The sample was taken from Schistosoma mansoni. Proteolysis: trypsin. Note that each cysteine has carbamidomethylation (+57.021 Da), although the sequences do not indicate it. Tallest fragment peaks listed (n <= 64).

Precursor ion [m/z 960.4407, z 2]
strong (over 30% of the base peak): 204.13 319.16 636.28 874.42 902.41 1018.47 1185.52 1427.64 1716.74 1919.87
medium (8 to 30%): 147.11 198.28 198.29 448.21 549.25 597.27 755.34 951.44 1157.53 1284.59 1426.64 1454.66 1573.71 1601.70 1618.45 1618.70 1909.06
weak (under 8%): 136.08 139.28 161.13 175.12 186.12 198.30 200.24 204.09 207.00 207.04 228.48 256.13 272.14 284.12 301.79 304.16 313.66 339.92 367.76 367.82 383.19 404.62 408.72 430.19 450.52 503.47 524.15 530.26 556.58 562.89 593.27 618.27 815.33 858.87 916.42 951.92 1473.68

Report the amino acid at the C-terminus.
Lysine (K).

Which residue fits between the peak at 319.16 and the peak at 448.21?
The spacing of 129.05 matches glutamate (E), whose residue mass is 129.04.

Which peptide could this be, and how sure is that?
{"RDSTHGTFPGEVSTEN(deam)GK": "99%"}

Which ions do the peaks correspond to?
147.11,y1
204.13,y2
319.16,y3
448.21,y4
549.25,y5
636.28,y6
1018.47,y10
272.14,b2
597.27,b5
755.34,b7
902.41,b8
1185.52,b11
593.27,b11^2
1284.59,b12
1601.70,b15
1716.74,b16
858.87,b16^2
186.12,y2-H2O
430.19,y4-H2O
618.27,y6-H2O
1454.66,b14-H2O
874.42,a8
1157.53,a11
951.44,precursor-H2O^2
951.92,precursor-NH3^2
1919.87,precursor
284.12,internal PGE
383.19,internal PGEV